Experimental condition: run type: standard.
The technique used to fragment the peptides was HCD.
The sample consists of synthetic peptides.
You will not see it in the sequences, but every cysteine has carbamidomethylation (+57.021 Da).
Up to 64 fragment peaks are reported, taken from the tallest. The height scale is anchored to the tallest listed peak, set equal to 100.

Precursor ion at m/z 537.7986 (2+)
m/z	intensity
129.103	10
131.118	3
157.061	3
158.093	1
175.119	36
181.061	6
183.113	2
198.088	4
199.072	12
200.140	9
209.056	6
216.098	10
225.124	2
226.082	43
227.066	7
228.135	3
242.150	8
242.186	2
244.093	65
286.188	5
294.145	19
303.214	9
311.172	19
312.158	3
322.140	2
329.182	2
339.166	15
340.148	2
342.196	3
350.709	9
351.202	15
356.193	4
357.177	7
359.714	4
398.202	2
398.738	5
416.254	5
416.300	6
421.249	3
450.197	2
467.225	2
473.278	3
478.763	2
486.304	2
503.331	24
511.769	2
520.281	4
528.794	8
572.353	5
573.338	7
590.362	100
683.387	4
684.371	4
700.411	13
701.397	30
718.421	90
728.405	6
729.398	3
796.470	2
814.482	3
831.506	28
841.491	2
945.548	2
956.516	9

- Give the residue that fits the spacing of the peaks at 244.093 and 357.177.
  For a gap of 113.084, the match is leucine or isoleucine (L/I), with residue mass 113.084.

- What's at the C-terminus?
  Arginine, written R.

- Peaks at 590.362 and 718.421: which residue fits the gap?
  Observed difference: 128.059. Matching residue: glutamine (Q). Residue mass: 128.059.

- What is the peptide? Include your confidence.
  ENIQSSLKR
Assignment confidence: 99%
Competing matches: none close

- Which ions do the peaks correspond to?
  175.119 = y1, 303.214 = y2, 416.300 = y3, 503.331 = y4, 590.362 = y5, 718.421 = y6, 359.714 = y6++, 831.506 = y7, 416.254 = y7++, 945.548 = y8, 473.278 = y8++, 244.093 = b2, 357.177 = b3, 158.093 = y1-NH3, 286.188 = y2-NH3, 486.304 = y4-NH3, 572.353 = y5-H2O, 573.338 = y5-NH3, 700.411 = y6-H2O, 701.397 = y6-NH3, 350.709 = y6-H2O++, 351.202 = y6-NH3++, 814.482 = y7-NH3, 226.082 = b2-H2O, 227.066 = b2-NH3, 339.166 = b3-H2O, 340.148 = b3-NH3, 467.225 = b4-H2O, 216.098 = a2, 329.182 = a3, 528.794 = precursor-H2O++, 200.140 = internal NI-CO, 228.135 = internal NI, 242.150 = internal IQ, 242.186 = internal LK, 356.193 = internal NIQ

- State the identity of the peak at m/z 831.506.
  You are looking at y7 at m/z 831.506, which corresponds to the last 7 residues (IQSSLKR), charge 1+.

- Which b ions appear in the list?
  b2 and b3.